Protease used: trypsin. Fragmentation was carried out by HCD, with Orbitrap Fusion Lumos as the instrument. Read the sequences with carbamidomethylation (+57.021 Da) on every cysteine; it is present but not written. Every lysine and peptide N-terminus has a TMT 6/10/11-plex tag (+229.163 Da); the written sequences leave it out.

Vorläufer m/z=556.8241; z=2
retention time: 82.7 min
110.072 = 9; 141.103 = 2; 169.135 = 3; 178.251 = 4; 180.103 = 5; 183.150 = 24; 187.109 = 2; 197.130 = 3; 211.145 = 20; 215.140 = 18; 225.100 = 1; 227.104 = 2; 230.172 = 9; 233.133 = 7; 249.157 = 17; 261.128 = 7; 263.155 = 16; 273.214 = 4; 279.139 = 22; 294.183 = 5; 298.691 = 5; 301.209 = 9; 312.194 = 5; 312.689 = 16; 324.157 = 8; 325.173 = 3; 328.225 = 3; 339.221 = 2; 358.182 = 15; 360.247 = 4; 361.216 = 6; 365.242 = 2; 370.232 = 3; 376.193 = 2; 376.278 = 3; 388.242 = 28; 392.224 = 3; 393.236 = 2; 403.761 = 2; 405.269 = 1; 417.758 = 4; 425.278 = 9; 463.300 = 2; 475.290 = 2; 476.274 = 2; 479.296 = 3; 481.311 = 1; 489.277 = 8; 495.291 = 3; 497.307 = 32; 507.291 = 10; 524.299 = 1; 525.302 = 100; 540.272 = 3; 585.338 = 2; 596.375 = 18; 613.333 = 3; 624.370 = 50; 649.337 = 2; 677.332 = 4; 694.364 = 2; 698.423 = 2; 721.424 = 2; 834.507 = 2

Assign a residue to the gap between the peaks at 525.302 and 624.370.
Gap of 99.068 observed, consistent with residue mass 99.068 for valine (V).

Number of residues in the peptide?
Residue count: 8.

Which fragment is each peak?
525.30 b3
624.37 b4
497.31 a3
388.24 b2
183.15 int. PL-CO
279.14 y2
211.15 int. PL
596.38 a4
215.14 y2-CH4SO
312.69 b4 2+
358.18 int. PLM[Oxidation]
507.29 b3-H2O
425.28 y4-CH4SO
230.17 intact tag
301.21 b1
110.07 imm. H
489.28 y4
261.13 y2-H2O
361.22 b5 2+
417.76 b6 2+
360.25 a2
273.21 a1
197.13 int. VP
328.23 y3-CH4SO
370.23 b2-H2O
392.22 y3
169.14 int. VP-CO
834.51 b6
721.42 b5
225.10 int. SH

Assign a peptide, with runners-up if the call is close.
ASHVPLM[Oxidation]L (prob. 0.99)

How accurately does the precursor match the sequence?
Expected m/z 556.8204; deviation +6.6 ppm.

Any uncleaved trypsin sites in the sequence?
Missed sites: 0.

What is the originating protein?
4-hydroxy-3-methylbut-2-en-1-yl diphosphate synthase (flavodoxin) (ispG, B8FR29), residues 176 to 183.